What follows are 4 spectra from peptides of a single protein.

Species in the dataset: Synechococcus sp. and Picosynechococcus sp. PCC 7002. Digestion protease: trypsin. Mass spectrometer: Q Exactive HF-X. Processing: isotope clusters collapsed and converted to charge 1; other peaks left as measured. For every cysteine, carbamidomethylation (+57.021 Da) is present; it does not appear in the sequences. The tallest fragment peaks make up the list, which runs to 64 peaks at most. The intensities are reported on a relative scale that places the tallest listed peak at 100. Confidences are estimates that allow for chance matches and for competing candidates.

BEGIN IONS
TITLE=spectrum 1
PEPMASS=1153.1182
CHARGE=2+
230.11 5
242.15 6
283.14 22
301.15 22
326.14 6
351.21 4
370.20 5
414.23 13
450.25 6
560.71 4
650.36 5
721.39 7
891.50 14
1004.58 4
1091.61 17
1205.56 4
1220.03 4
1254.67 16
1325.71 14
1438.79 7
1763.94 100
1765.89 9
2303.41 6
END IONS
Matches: {"ATQLQPNNLAYSLGLATVQFR": "99%"}
Ions assigned: 230.11 internal-TQ; 242.15 internal-QL; 283.14 b3-H2O; 301.15 b3; 326.14 internal-PNN; 414.23 b4; 450.25 y3; 650.36 y5; 721.39 y6; 891.50 y8; 1004.58 y9; 1091.61 y10; 1254.67 y11; 1325.71 y12; 1438.79 y13; 1763.94 y16

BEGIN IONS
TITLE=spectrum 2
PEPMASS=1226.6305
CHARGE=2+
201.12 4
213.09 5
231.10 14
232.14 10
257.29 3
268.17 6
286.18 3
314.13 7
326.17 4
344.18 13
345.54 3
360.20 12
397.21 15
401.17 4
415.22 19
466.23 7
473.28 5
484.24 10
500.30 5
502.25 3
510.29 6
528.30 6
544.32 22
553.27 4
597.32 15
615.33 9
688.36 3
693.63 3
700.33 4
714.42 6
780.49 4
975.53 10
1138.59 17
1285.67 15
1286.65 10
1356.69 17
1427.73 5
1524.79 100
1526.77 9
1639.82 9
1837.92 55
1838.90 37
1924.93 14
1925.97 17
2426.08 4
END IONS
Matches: {"ALTELSPTDPAAFYNFAVALQGR": "99%"}
Ions assigned: 201.12 internal-LS; 213.09 internal-DP; 231.10 internal-TE; 232.14 y2; 268.17 b3-H2O; 286.18 b3; 314.13 internal-PTD; 326.17 internal-LTE-H2O; 344.18 internal-LTE; 360.20 y3; 397.21 b4-H2O; 401.17 internal-SPTD; 415.22 b4; 473.28 y4; 500.30 a5; 510.29 b5-H2O; 528.30 b5; 544.32 y5; 597.32 b6-H2O; 615.33 b6; 714.42 y7; 975.53 y9; 1138.59 y10; 1285.67 y11; 1356.69 y12; 1427.73 y13; 1524.79 y14; 1639.82 y15; 1837.92 y17; 1924.93 y18

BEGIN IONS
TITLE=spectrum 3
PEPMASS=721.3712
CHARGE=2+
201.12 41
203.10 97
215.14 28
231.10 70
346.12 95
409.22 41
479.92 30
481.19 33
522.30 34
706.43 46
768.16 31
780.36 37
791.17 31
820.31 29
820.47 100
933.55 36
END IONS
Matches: {"TEDYINAIIAYR": "99%"}
Ions assigned: 203.10 a2; 231.10 b2; 346.12 b3; 409.22 y3; 522.30 y4; 706.43 y6; 820.47 y7; 933.55 y8

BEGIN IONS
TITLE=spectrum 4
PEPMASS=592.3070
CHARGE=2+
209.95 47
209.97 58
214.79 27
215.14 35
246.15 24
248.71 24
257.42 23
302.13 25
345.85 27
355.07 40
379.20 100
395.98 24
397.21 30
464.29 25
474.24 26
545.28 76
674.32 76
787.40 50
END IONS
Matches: {"(-17.03)-QALTLEANNAR": "99%"}
Ions assigned: 215.14 internal-LT; 246.15 y2; 379.20 b4-H2O; 397.21 b4; 474.24 y4; 545.28 y5; 674.32 y6; 787.40 y7

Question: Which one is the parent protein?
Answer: TPR repeat-containing protein SYNPCC7002_A0425 (SYNPCC7002_A0425, P19737, Picosynechococcus sp.).

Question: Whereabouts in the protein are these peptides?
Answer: QALTLEANNAR (88-98), ATQLQPNNLAYSLGLATVQFR (157-177), TEDYINAIIAYR (314-325), ALTELSPTDPAAFYNFAVALQGR (326-348).

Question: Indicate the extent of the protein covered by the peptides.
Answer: Covered: 67 of 387 residues = 17%.